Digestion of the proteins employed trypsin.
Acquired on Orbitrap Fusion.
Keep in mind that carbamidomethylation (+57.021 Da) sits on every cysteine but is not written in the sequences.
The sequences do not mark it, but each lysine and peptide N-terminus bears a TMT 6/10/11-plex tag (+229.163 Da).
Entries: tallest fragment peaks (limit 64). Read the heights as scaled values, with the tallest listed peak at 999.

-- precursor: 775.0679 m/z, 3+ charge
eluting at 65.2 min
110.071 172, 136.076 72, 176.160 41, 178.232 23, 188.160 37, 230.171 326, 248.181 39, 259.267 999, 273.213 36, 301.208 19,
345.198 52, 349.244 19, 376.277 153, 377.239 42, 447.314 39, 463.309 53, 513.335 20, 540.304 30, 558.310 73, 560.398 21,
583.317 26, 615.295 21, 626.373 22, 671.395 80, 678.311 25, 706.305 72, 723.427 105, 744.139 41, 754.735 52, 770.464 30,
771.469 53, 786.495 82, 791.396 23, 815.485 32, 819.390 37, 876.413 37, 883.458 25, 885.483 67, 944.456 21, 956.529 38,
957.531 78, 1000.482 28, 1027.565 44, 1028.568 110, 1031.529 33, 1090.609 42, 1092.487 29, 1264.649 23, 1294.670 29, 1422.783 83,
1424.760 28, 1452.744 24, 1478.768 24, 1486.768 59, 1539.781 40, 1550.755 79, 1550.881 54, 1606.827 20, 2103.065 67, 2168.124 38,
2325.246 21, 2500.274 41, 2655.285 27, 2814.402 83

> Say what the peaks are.
y1 (376.277), y2 (463.309), y3 (626.373), y4 (723.427), y5 (883.458), b1 (301.208), b3 (558.310), b4 (671.395), b5 (770.464), b6 (885.483), b7 (956.529), b8 (1027.565), b3-18 (540.304), a1 (273.213), imm H (110.071), imm Y (136.076), cleaved tag (230.171)

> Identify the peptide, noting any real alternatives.
AQELVN(deam)AAHEFCPYSK, very strong

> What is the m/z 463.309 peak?
m/z 463.309 is labelled y2, which refers to the last 2 residues (SK), charge 1+.